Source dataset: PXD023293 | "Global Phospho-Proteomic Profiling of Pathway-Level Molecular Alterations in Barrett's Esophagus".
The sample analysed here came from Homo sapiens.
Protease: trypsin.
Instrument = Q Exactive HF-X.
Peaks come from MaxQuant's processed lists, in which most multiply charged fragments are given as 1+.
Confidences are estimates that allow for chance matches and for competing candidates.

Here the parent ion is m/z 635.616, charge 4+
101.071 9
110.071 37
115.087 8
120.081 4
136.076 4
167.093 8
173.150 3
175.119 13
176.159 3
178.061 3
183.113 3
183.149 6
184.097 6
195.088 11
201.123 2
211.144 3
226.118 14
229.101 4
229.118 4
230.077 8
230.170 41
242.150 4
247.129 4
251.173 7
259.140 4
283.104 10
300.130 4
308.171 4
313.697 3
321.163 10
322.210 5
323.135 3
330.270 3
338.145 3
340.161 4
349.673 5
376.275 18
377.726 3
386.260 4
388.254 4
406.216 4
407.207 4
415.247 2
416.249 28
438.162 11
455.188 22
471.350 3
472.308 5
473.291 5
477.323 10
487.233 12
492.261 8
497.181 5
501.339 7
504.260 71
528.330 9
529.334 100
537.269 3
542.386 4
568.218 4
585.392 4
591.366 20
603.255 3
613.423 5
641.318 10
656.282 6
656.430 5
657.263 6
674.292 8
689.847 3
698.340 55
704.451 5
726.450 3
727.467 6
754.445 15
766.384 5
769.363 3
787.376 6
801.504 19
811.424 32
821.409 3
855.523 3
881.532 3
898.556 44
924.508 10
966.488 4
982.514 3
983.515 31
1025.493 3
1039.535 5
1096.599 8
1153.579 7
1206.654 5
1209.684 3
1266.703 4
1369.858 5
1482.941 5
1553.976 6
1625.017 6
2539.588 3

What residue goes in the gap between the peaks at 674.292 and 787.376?
The two peaks differ by 113.084; this matches leucine or isoleucine (L/I), residue mass 113.084.

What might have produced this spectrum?
QGNMTAALQAALK[+229.1629]NPPINTK[+229.1629] (prob. 99%)

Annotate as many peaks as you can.
m/z 101.07: a1
m/z 230.17: intact tag
m/z 283.10: b3-NH3
m/z 300.13: b3
m/z 376.28: y1
m/z 477.32: y2
m/z 542.39: internal-ALK[+229.1629]
m/z 585.39: internal-LK[+229.1629]N
m/z 591.37: y3
m/z 603.26: b6
m/z 613.42: internal-AALK[+229.1629]
m/z 656.28: b7-H2O
m/z 656.43: internal-ALK[+229.1629]N
m/z 657.26: b7-NH3
m/z 674.29: b7
m/z 704.45: y4
m/z 769.36: b8-H2O
m/z 787.38: b8
m/z 801.50: y5
m/z 881.53: y6-NH3
m/z 898.56: y6
m/z 1369.86: y8
m/z 1482.94: y9
m/z 1553.98: y10
m/z 1625.02: y11